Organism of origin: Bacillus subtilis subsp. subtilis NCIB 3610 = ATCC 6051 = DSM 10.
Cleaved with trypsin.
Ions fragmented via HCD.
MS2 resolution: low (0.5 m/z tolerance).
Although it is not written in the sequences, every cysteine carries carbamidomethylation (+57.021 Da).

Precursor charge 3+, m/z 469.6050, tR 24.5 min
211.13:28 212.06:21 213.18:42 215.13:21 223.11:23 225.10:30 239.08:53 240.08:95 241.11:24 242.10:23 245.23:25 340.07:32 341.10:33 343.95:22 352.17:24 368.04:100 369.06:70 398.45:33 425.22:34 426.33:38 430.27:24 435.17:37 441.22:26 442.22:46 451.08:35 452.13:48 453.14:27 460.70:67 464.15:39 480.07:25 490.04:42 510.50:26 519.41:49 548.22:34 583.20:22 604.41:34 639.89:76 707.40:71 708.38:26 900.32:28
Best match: KAGIHSQHLLFR [0.99]
Formula: C64H103N21O15
Precursor mass error: -0.8 ppm
Bond coverage: 6 of 11
Source protein: Uncharacterized HTH-type transcriptional regulator YkoM (ykoM, O34949)
Protein's organism: Bacillus subtilis
Matched peaks: 435.17 is y3, 548.22 is y4, 900.32 is y7, 451.08 is y7 2+, 519.41 is y8 2+, 604.41 is y10 2+, 639.89 is y11 2+, 430.27 is b8 2+, 239.08 is b3-H2O, 352.17 is b4-H2O